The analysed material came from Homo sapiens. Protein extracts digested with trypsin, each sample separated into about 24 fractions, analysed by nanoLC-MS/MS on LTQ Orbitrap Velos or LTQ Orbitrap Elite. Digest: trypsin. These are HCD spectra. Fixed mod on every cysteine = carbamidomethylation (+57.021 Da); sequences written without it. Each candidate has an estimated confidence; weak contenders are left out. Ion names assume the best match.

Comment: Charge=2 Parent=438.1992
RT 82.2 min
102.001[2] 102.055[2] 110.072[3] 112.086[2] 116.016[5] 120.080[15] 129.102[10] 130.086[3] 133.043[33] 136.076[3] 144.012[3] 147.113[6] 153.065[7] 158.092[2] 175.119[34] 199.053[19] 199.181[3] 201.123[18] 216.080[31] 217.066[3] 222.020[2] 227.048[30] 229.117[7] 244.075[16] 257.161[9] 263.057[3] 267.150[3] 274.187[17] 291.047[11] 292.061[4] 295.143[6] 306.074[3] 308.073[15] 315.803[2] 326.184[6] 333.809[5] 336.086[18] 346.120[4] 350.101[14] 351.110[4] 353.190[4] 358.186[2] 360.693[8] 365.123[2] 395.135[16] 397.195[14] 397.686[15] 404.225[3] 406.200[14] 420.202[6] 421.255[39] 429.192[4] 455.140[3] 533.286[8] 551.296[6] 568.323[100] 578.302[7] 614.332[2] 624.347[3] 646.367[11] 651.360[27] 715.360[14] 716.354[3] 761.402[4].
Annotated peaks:
ion	m/z
y1 +R	175.119
y2 +V	274.187
y3 +F	421.255
y4 +F	568.323
y5 +M(ox)	715.360
y5++	358.186
b2 +CM(ox)	308.073
b3 +F	455.140
y1-NH3	158.092
y2-NH3	257.161
y3-NH3	404.225
y4-NH3	551.296
y5-CH4SO	651.360
y5-CH4SO++	326.184
b2-CH4SO	244.075
a1	133.043
precursor-CH4SO++	406.200
precursor-H2O++	429.192
internal FF-CO	267.150
internal FF	295.143
Imm-R-NH3	112.086
Imm-F	120.080
Candidates, best first: {"CM(ox)FFVR": 0.99}
Monoisotopic mass: 874.3830 Da
Backbone bonds with an ion: 5 of 5
Protein: Peroxidasin homolog (PXDN, Q92626)
Location: 875-880
Residues the ladder does not order: none